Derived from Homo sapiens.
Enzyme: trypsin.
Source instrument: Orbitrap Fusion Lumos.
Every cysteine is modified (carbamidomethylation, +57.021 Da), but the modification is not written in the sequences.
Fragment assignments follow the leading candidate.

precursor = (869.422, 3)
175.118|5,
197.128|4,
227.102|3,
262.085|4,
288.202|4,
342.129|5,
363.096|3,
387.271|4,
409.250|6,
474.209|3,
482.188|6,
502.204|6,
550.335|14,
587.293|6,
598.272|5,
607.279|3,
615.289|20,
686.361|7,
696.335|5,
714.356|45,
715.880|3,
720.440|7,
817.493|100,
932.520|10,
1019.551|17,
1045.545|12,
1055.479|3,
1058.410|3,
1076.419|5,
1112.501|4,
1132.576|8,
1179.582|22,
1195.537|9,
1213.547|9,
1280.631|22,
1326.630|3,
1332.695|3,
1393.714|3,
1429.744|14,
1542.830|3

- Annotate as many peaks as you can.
  175.118 is y1 +R, 288.202 is y2 +L, 387.271 is y3 +V, 550.335 is y4 +Y, 720.440 is y6 +GI, 817.493 is y7 +P, 409.250 is y7²⁺, 932.520 is y8 +D, 1019.551 is y9 +S, 1179.582 is y10 +C, 1280.631 is y11 +T, 1393.714 is y12 +L, 502.204 is b4, 615.289 is b5 +L, 714.356 is b6 +V, 1055.479 is b9 +PED, 1112.501 is b10 +G, 1213.547 is b11 +T, 607.279 is b11²⁺, 1326.630 is b12 +L, 1195.537 is b11-H2O, 474.209 is a4, 587.293 is a5, 686.361 is a6, 227.102 is int. PE, 262.085 is int. TC, 342.129 is int. PED, 363.096 is int. CSD

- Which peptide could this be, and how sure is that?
  YNSHLVPEDGTLTCSDPGIYVLR
Confidence: confident
Another precursor seems to contribute: VPLPSLSPTMQAGTIAR/2 at m/z 869.98, with 197.128 is b2, 1045.545 is y10, 1132.576 is y11, 1332.695 is y13, 1429.744 is y14, 1542.830 is y15